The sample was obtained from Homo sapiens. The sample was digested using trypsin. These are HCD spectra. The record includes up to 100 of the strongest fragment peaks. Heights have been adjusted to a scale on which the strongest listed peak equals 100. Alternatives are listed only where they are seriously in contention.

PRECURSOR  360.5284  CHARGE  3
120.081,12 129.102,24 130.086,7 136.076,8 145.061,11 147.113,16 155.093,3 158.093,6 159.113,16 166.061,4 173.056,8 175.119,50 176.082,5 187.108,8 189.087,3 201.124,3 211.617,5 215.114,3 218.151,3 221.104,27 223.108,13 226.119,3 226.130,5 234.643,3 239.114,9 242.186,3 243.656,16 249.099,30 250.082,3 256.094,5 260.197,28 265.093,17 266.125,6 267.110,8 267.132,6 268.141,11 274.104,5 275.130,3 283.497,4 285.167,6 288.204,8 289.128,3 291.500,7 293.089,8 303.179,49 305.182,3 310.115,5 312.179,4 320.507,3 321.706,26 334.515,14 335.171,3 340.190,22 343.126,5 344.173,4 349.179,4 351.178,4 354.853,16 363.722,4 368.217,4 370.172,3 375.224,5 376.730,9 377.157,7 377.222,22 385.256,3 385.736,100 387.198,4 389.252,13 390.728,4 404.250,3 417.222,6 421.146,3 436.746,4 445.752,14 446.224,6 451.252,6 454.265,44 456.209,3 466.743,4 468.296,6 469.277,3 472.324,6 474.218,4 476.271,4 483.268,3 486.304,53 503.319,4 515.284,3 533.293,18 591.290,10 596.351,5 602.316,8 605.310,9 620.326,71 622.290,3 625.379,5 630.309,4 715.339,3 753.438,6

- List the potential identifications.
  [Carbamyl]-EHQRPTLR
P(correct): 99%

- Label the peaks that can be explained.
  145.061 (a1) | 158.093 (y1-17) | 173.056 (b1) | 175.119 (y1) | 243.656 (y4^2) | 288.204 (y2) | 289.128 (b4-17^2) | 303.179 (y7^3) | 310.115 (b2) | 321.706 (y5^2) | 354.853 (p-17^3) | 376.730 (y6-18^2) | 377.222 (y6-17^2) | 385.736 (y6^2) | 389.252 (y3) | 421.146 (b3-17) | 445.752 (y7-17^2) | 454.265 (y7^2) | 468.296 (y4-18) | 469.277 (y4-17) | 483.268 (int(QRPT)) | 486.304 (y4) | 625.379 (y5-17) | 753.438 (y6-17)